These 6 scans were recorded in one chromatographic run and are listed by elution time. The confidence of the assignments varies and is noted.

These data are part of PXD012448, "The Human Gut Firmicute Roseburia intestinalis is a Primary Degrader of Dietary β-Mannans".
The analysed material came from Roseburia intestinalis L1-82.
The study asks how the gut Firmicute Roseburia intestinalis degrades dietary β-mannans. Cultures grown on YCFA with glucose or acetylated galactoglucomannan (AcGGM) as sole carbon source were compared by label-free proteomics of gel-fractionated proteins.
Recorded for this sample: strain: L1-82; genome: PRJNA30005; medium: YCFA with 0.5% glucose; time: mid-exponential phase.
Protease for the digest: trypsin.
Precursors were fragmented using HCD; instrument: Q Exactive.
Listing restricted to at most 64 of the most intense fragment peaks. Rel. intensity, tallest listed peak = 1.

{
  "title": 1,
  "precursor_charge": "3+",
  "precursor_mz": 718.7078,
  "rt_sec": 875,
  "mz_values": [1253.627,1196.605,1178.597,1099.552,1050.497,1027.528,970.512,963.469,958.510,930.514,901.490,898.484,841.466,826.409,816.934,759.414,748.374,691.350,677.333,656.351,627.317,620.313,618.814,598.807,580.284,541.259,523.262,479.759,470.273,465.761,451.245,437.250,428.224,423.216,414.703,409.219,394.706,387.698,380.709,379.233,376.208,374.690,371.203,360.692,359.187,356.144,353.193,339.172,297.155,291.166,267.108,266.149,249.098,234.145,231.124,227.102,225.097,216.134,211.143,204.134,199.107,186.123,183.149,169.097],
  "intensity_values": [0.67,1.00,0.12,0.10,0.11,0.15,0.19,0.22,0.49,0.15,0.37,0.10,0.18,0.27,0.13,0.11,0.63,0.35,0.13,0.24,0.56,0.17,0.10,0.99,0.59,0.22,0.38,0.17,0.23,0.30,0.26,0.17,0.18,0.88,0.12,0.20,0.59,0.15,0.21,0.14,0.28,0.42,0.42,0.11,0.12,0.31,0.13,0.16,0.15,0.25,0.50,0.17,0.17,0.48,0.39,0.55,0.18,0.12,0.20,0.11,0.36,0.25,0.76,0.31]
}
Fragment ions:
234.145,y2 +SK
371.203,y3 +H
470.273,y4 +V
656.351,y5 +W
841.466,y7 +GK
970.512,y8 +E
1099.552,y9 +E
1196.605,y10 +P
598.807,y10²⁺
451.245,b4
580.284,b5 +E
677.333,b6 +P
339.172,b6²⁺
748.374,b7 +A
374.690,b7²⁺
423.216,b8²⁺ +P
958.510,b9 +I
479.759,b9²⁺
216.134,y2-H2O
353.193,y3-H2O
1178.597,y10-H2O
297.155,b3-NH3
414.703,b8-NH3²⁺
930.514,a9
169.097,int(PA)
183.149,int(PI-CO)
186.123,int(GK)
199.107,int(EP-CO)
211.143,int(PI)
225.097,int(HS)
227.102,int(EP)
249.098,int(HE-H2O)
266.149,int(PAP)
267.108,int(HE)
356.144,int(PEE)
379.233,int(PAPI)
541.259,int(PEEGK)
Rank 1: (+57.02)-GAKHEPAPIPEEGKWVHSK (prob. 65%); else GAK(+57.02)HEPAPIPEEGKWVHSK (prob. 5%)
Precursor neutral mass: 2153.102 Da

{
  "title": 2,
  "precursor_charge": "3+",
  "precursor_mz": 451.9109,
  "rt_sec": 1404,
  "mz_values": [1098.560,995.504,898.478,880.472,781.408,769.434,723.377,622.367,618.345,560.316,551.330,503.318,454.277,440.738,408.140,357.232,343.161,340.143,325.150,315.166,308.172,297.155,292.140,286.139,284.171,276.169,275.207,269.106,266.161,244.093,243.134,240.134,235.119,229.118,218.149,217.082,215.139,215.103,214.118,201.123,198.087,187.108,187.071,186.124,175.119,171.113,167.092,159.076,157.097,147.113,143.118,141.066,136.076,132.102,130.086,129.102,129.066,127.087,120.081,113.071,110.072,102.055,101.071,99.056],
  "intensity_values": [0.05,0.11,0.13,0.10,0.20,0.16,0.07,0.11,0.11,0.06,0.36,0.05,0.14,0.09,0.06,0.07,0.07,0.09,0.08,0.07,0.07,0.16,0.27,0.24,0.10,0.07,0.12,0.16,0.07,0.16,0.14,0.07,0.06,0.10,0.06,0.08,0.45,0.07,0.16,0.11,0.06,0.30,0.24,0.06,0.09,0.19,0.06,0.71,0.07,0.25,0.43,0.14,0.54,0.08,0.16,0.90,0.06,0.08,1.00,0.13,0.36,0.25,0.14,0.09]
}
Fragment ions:
147.113,y1 +K
454.277,y3 +H(+57.02)I
551.330,y4 +P
276.169,y4²⁺
622.367,y5 +A
769.434,y6 +F
898.478,y7 +E
243.134,b2 +LE
129.102,y1-H2O
130.086,y1-NH3
880.472,y7-H2O
440.738,y7-H2O²⁺
215.139,a2
214.118,int(GGV)
244.093,int(EGG)
286.139,int(GVE)
343.161,int(EGGV)
102.055,imm E
110.072,imm H
120.081,imm F
Rank 1: LEGGVEFAPH(+57.02)IK (prob. 75%)
Precursor neutral mass: 1352.711 Da

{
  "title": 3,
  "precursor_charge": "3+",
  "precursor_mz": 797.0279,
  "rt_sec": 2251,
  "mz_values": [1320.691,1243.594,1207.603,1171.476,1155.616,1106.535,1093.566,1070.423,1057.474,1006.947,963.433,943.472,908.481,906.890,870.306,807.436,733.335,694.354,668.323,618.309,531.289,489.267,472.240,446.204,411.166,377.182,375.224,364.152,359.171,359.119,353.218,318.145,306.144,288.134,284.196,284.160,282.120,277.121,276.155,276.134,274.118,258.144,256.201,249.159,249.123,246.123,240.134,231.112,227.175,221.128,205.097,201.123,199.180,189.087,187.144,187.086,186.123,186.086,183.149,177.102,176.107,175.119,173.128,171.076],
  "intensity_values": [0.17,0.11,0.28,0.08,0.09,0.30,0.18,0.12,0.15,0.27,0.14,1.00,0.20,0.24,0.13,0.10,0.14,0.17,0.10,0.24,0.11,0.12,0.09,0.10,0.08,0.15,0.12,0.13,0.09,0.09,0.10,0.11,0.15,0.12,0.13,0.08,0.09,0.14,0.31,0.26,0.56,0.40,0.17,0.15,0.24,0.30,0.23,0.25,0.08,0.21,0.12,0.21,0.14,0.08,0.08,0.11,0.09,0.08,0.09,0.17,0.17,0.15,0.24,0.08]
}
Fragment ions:
276.155,y2 +EK
375.224,y3 +V
489.267,y4 +N
618.309,y5 +E
733.335,y6 +D
943.472,y8 +PI
472.240,y8²⁺
1106.535,y9 +Y
1243.594,y10 +H
906.890,y15²⁺
963.433,y16²⁺ +I
1006.947,y17²⁺ +S
276.134,b3 +AGF
377.182,b4 +T
258.144,y2-H2O
359.171,b4-H2O
446.204,b5-H2O
282.120,int(GSH)
288.134,int(GFT-H2O)
306.144,int(GFT)
359.119,int(DEN)
364.152,int(SIM(+31.99))
668.323,int(PIDENV)
Rank 1: AGFTSIM(+31.99)FDGSHYPIDENVEK (prob. 85%)
Calculated mass: 2388.0580 Da
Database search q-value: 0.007
Precursor neutral mass: 2388.062 Da

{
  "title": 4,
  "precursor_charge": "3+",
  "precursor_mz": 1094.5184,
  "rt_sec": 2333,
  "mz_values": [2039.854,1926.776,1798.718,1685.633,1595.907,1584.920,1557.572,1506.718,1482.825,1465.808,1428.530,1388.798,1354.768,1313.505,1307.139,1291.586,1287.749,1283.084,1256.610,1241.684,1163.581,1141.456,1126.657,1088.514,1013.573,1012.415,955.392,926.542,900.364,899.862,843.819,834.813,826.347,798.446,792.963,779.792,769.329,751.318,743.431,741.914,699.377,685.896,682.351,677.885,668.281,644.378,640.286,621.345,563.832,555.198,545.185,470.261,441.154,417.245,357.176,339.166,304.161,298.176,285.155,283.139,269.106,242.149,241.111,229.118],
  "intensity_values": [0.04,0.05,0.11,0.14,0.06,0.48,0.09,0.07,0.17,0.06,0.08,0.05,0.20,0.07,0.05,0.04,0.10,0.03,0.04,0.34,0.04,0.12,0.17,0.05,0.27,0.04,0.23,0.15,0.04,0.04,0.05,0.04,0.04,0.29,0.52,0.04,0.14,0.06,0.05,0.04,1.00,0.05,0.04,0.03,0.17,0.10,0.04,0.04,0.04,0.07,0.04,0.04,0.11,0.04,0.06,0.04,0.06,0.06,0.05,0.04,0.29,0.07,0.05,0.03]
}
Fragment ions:
304.161,y2 +ER
417.245,y3 +I
699.377,y6 +PAN
798.446,y7 +V
926.542,y8 +K
1013.573,y9 +S
1126.657,y10 +L
563.832,y10²⁺
1241.684,y11 +D
621.345,y11²⁺
1354.768,y12 +I
677.885,y12²⁺
1482.825,y13 +Q
741.914,y13²⁺
1595.907,y14 +I
1163.581,y21²⁺
1256.610,y23²⁺ +GE
1307.139,y24²⁺ +T
1506.718,y28²⁺
269.106,b2 +HM
441.154,b4 +GD
555.198,b5 +N
668.281,b6 +L
769.329,b7 +T
826.347,b8 +G
955.392,b9 +E
1012.415,b10 +G
1141.456,b11 +E
1313.505,b13 +GD
1428.530,b14 +D
1557.572,b15 +E
1685.633,b16 +Q
1798.718,b17 +I
899.862,b17²⁺
1926.776,b18 +Q
2039.854,b19 +I
1291.586,b24²⁺
682.351,y6-NH3
1465.808,y13-NH3
751.318,b7-H2O
834.813,b16-NH3²⁺
1283.084,b24-NH3²⁺
241.111,a2
640.286,a6
1088.514,precursor-NH3³⁺
229.118,int(ID)
242.149,int(QI)
283.139,int(PAN)
357.176,int(QID)
470.261,int(IQID)
900.364,b17²⁺ 13C
Rank 1: HMGDNLTGEGEGDDEQIQIDLSKVPANIER isolated at M+1 (prob. 99%)
Calculated mass: 3279.5314 Da
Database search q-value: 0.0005
Precursor neutral mass: 3280.533 Da (M+1 peak)

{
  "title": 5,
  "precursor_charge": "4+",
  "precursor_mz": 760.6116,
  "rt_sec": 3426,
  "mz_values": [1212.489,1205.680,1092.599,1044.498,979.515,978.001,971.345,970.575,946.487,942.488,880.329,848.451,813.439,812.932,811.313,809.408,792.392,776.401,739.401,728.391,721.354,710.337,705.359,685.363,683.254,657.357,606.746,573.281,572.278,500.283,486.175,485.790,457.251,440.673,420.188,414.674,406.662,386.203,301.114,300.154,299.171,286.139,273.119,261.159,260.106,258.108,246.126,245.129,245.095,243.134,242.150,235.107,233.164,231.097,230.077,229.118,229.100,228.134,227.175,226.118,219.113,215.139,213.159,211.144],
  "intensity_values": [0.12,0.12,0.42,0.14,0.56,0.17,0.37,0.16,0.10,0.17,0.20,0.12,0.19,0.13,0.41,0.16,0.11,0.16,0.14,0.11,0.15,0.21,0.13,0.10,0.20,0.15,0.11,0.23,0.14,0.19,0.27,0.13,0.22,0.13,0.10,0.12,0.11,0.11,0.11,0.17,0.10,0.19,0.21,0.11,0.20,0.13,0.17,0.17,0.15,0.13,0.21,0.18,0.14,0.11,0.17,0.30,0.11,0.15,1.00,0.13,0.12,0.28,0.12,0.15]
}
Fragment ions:
573.281,y5
710.337,y6 +H
809.408,y7 +V
979.515,y9 +GI
1092.599,y10 +L
1205.680,y11 +L
739.401,y14²⁺ +SNA
812.932,y15²⁺ +F
848.451,y16²⁺ +A
942.488,y18²⁺ +GM
978.001,y19²⁺ +A
230.077,b2 +DN
683.254,b6
811.313,b7 +Q
971.345,b8 +C(+57.02)
486.175,b8²⁺
1212.489,b11 +LAG
606.746,b11²⁺
242.150,int(LAG)
260.106,int(AGM)
273.119,int(SNA)
299.171,int(NAL)
386.203,int(SNAL)
420.188,int(AFSN)
813.439,y15²⁺ 13C
Rank 1: DNMHNAQC(+57.02)LAGMAFSNALLGIVHSMAHK isolated at M+1 (prob. 99%)
Calculated mass: 3037.4143 Da
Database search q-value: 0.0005
Precursor neutral mass: 3038.417 Da (M+1 peak)

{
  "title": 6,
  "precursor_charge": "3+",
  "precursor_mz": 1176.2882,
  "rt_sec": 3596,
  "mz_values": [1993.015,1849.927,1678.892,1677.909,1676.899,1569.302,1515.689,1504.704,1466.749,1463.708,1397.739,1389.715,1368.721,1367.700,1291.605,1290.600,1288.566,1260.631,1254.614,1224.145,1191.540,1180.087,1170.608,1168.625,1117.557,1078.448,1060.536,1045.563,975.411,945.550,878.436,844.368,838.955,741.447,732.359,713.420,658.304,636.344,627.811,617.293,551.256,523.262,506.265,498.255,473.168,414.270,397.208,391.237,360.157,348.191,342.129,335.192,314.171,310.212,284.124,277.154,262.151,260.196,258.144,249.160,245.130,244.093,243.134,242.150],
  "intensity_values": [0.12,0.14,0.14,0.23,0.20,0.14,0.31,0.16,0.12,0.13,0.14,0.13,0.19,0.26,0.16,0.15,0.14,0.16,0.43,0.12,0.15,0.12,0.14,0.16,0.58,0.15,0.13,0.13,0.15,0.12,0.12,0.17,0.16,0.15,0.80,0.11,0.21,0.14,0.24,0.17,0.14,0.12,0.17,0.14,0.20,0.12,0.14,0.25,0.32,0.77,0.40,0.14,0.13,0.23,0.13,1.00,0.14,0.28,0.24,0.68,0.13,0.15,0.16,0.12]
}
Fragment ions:
260.196,y2 +IK
391.237,y3 +M
506.265,y4 +D
732.359,y6 +PE
1060.536,y10
1117.557,y11 +G
1254.614,y12 +H
627.811,y12²⁺
1367.700,y13 +L
1466.749,y14 +V
1676.899,y16 +PL
838.955,y16²⁺
1993.015,y19 +GQM
1389.715,y26²⁺
258.144,b3 +GLS
1849.927,b17
1397.739,b27²⁺
617.293,b6-H2O
310.212,int(PLV)
342.129,int(PED)
348.191,int(LSF)
360.157,int(DMI)
397.208,int(GIPE)
473.168,int(PEDM)
1677.909,y16 13C
Rank 1: GLSFETLDSIQKLTGQMPLVLHGGTGIPEDMIK isolated at M+1 (prob. 90%)
Calculated mass: 3524.8259 Da
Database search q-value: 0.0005
Precursor neutral mass: 3525.843 Da (M+1 peak)